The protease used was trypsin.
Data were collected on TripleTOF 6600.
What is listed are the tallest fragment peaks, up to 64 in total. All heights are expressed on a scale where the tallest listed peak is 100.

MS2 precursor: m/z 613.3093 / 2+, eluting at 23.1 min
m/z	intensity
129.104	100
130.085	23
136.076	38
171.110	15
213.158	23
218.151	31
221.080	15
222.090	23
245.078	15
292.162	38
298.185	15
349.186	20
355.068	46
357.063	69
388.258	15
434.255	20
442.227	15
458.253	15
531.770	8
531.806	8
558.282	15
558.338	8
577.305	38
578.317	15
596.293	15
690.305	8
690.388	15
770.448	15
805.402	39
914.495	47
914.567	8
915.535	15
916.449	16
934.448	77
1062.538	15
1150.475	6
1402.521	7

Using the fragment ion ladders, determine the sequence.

Precursor m/z = 613.3093, charge = 2+, neutral mass = 1224.604 Da.

y ladder as read from the C-terminus, with water plus a proton (19.018) as the base:
y2 218.151: +199.133 = a gap that fits A + K (order open)
y3 349.186: +131.035 = M
y5 577.305: +228.119 = a gap that fits D + L/I, or E + V (order open)
y6 690.388: +113.083 = L/I
y7 805.402: +115.014 = D
y8 934.448: +129.046 = E
y9 1062.538: +128.090 = K
End of the y ladder to MH+: 163.07 = Y

That gives YKEDL[228.119]M[199.133]; these steps do not settle the rest. L stands for leucine or isoleucine, which have the same mass.

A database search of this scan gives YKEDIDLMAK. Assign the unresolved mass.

Gap 228.119 -> DL (228.111)
Gap 199.133 -> AK (199.132)
The peptide's calculated mass is 1224.606 Da.

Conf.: almost certain
Peaks accounted for:
* 130.085 = y1-NH3
* 136.076 = imm Y
* 218.151 = y2
* 292.162 = b2
* 349.186 = y3
* 531.770 = y9++
* 577.305 = y5
* 690.388 = y6
* 805.402 = y7
* 916.449 = y8-H2O
* 934.448 = y8
* 1062.538 = y9